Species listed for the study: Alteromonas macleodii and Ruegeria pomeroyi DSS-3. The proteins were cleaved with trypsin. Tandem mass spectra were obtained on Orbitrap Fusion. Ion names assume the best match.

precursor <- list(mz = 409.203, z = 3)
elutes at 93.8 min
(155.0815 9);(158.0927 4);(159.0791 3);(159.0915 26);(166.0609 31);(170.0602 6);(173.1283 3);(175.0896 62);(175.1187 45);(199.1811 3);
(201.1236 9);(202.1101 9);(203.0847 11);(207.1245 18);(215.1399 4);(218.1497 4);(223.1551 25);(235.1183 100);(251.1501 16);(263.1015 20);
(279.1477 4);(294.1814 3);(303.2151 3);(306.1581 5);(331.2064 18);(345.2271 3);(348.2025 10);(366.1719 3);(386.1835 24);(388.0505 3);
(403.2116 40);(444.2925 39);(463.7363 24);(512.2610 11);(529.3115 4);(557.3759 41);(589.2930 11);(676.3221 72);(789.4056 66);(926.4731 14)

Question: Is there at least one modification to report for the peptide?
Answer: None to report.

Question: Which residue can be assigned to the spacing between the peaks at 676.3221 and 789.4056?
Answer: Measured gap 113.0835 versus residue mass 113.0841: a match to leucine or isoleucine (L/I).

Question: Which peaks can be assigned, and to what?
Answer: 175.1187 is y1, 306.1581 is y2, 403.2116 is y3, 202.1101 is y3²⁺, 589.2930 is y4, 676.3221 is y5, 789.4056 is y6, 926.4731 is y7, 463.7363 is y7²⁺, 512.2610 is y8²⁺, 203.0847 is b2, 158.0927 is y1-NH3, 386.1835 is y3-NH3, 175.0896 is a2, 173.1283 is int. IS-CO, 201.1236 is int. IS, 207.1245 is int. PH-CO, 223.1551 is int. HI-CO, 235.1183 is int. PH, 251.1501 is int. HI, 348.2025 is int. PHI, 159.0915 is immonium W

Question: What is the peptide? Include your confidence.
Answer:
* AMPHISWPMR (prob. 99%)